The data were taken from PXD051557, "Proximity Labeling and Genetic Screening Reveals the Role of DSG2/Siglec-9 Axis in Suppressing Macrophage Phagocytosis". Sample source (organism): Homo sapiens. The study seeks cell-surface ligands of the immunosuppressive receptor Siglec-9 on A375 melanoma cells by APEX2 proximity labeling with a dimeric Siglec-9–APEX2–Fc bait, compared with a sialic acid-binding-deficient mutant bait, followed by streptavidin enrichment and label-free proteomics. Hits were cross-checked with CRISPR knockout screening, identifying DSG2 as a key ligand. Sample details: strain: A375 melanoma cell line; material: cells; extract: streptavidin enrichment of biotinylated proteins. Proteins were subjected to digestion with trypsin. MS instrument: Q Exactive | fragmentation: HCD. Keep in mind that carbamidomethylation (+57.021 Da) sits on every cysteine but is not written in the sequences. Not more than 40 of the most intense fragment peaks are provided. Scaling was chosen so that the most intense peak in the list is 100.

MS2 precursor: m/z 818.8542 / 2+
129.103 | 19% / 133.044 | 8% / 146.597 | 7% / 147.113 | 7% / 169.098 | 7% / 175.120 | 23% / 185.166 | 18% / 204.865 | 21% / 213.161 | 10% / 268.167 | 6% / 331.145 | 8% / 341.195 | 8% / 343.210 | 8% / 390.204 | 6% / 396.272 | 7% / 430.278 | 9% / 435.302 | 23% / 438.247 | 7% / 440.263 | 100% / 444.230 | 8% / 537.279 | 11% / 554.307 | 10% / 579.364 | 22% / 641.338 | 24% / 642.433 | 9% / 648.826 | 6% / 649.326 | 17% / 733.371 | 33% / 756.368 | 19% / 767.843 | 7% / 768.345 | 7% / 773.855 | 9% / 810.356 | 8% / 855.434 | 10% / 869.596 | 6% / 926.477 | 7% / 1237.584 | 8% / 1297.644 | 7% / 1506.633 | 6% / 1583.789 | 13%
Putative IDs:
#1 LVCAVDAVDSNPPAR + an iron(III) ion in place of three protons (+52.911 Da) (site open) (probable, 90%)
Species: Homo sapiens | Observed mass: 1635.694 Da
What each peak is: 440.26: y4, 641.34: y6, 175.12: y1, 756.37: y7, 185.17: a2, 537.28: y5-NH3, 855.43: y8, 554.31: y5, 213.16: b2, 444.23: b4, 331.15: internal VCA, 343.21: y3, 133.04: imm C(cam), 169.10: internal PA, 926.48: y9